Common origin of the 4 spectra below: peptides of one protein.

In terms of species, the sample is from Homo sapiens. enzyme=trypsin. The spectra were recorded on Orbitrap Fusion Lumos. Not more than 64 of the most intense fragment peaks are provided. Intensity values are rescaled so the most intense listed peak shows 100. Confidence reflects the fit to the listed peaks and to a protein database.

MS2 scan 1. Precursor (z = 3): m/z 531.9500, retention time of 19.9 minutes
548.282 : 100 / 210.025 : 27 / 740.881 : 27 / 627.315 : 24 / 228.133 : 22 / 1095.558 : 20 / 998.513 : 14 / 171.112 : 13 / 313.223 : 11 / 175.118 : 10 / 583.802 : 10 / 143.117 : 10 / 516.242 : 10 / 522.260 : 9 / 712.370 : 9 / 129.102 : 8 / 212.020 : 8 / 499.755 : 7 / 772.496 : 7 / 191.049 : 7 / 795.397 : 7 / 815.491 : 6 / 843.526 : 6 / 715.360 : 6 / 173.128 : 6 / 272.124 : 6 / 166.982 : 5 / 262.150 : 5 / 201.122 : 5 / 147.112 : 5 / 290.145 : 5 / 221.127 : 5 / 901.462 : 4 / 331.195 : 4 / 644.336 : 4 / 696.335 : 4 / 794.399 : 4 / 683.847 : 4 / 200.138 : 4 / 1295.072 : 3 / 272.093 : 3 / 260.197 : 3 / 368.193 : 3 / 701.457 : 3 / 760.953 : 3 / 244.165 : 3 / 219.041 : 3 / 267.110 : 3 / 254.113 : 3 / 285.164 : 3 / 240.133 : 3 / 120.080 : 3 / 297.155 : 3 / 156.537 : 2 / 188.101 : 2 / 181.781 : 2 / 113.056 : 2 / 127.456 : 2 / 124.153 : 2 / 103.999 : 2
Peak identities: y1 +R 175.118, y2 +D 290.145, y4 +PE 516.242, y5 +K 644.336, y6 +A 715.360, y7 +W 901.462, y8 +P 998.513, y8^2 499.755, y9 +P 1095.558, y9^2 548.282, y10^2 +A 583.802, y11^2 +S 627.315, y12^2 +L 683.847, y13^2 +G 712.370, y14^2 +G 740.881, b2 +LG 171.112, b3 +G 228.133, a2 143.117, a3 200.138, internal-LS-28 173.128, internal-LS 201.122
Candidates, best first: {"LGGLSAPPWAKPEDR": 0.99}

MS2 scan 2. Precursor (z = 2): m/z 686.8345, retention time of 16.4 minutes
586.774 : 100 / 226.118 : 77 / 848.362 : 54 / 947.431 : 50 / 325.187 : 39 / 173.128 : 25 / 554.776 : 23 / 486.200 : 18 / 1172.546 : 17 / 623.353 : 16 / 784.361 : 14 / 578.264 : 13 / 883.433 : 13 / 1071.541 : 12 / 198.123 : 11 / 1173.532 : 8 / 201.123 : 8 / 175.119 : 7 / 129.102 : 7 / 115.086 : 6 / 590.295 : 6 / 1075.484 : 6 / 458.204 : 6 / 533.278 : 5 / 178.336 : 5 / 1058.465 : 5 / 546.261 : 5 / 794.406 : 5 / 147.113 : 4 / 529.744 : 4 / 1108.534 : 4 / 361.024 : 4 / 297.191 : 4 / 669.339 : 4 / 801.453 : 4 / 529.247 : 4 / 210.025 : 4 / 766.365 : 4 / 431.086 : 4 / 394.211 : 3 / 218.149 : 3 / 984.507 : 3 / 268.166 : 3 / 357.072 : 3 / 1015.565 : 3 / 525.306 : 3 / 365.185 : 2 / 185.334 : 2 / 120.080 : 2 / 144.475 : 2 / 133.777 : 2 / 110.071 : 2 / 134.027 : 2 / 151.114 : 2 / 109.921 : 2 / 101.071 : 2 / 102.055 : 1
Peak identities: y1 +K 147.113, y2 +A 218.149, y3 +M[Oxidation] 365.185, y5 +PA 533.278, y6 +G 590.295, y8 +C[Carboxymethyl]P 848.362, y9 +V 947.431, y10 +Q 1075.484, y11 +P 1172.546, y11^2 586.774, b2 +SL 201.123, b5 +PQV 525.306, y1-18 129.102, y7-64 623.353, y8-64 784.361, y9-64 883.433, y10-17 1058.465, y11-64^2 554.776, y11-17^2 578.264, a2 173.128, internal-PQ-28 198.123, internal-PQ 226.118, internal-PQV 325.187, internal-PQVC[Carboxymethyl] 486.200, imm(Q) 101.071
Candidates, best first: {"SLPQVC[Carboxymethyl]PGPAM[Oxidation]AK": 0.99}

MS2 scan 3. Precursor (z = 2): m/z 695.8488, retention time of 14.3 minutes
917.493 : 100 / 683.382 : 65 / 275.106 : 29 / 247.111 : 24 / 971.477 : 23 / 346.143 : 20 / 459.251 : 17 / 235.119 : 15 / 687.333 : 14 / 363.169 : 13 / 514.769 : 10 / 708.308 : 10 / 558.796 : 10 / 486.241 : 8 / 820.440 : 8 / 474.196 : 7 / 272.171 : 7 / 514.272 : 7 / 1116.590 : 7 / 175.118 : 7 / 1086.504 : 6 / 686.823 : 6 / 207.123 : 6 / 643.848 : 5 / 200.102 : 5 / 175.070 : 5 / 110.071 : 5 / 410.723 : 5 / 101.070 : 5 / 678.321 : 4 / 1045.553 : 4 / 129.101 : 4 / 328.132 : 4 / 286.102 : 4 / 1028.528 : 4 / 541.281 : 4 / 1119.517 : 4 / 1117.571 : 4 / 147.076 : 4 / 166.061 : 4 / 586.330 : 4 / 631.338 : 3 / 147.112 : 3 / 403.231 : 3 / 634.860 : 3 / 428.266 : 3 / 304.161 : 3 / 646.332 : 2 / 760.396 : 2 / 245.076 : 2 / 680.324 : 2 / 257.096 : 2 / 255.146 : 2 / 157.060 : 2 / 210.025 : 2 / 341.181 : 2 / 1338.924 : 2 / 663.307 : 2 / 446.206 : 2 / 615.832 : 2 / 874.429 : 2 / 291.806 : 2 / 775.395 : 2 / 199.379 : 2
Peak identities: y1 +R 175.118, y2 +P 272.171, y6 586.330, y7 +P 683.382, y8 +H 820.440, y8^2 410.723, y9 +P 917.493, y9^2 459.251, y10 +Q 1045.553, y11 +A 1116.590, y11^2 558.796, b2 +C[Carboxymethyl]L 275.106, b3 +A 346.143, b4 +Q 474.196, b6 +PH 708.308, b11 1119.517, y2-17 255.146, y10-17 1028.528, y10-18^2 514.272, y10-17^2 514.769, b2-18 257.096, b3-18 328.132, a2 247.111, a4 446.206, precursor-17^2 687.333, internal-AQ 200.102, internal-PH-28 207.123, internal-PH 235.119, imm(Q) 101.070, imm(H) 110.071
Candidates, best first: {"C[Carboxymethyl]LAQPHPGTGVPR": 0.99}

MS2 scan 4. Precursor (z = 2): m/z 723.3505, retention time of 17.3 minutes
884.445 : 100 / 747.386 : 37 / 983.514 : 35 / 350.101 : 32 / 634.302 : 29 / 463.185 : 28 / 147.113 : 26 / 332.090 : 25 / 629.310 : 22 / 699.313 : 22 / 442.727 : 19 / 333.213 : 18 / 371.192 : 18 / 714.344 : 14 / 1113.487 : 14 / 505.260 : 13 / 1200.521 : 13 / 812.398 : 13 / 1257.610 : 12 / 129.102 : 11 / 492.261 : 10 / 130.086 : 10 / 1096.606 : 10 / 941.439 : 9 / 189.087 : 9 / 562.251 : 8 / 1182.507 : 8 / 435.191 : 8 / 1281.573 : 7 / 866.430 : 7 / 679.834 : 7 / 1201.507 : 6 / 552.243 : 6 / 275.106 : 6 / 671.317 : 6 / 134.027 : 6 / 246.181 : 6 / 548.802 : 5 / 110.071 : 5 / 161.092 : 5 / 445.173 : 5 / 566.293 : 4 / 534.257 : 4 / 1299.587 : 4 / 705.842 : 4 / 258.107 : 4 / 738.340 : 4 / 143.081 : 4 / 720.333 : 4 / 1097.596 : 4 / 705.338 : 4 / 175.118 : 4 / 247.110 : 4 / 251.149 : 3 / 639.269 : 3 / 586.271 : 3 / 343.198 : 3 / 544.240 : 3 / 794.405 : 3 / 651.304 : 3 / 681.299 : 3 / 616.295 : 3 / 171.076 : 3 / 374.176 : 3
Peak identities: y1 +K 147.113, y2 +V 246.181, y3 +S 333.213, y5 +GD 505.260, y6 +E 634.302, y7 +I 747.386, y8 +H 884.445, y8^2 442.727, y9 +V 983.514, y9^2 492.261, y10 +L 1096.606, y10^2 548.802, y11 +C[Carboxymethyl] 1257.610, y11^2 629.310, y12^2 +T 679.834, b2 +ST 189.087, b3 +C[Carboxymethyl] 350.101, b4 +L 463.185, b5 +V 562.251, b6 +H 699.313, b7 +I 812.398, b8 +E 941.439, b10 +GD 1113.487, b11 +S 1200.521, b12 +V 1299.587, y1-18 129.102, y1-17 130.086, y6-18 616.295, y8-18 866.430, y12-17^2 671.317, b2-18 171.076, b3-18 332.090, b4-18 445.173, b5-18 544.240, b6-18 681.299, b11-18 1182.507, b12-18 1281.573, a2 161.092, a4 435.191, a5 534.257, precursor-18^2 714.344, internal-C[Carboxymethyl]L-28 247.110, internal-HI 251.149, internal-C[Carboxymethyl]L 275.106, internal-C[Carboxymethyl]LV 374.176, imm(H) 110.071
Candidates, best first: {"STC[Carboxymethyl]LVHIEGDSVK": 0.99}

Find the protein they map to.
IQ domain-containing protein N (IQCN, Q9H0B3).

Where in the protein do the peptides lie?
STCLVHIEGDSVK (268-280), SLPQVCPGPAMAK (440-452), CLAQPHPGTGVPR (582-594), LGGLSAPPWAKPEDR (788-802).

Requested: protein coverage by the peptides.
Coverage by residue: 54 of 1180 (5%).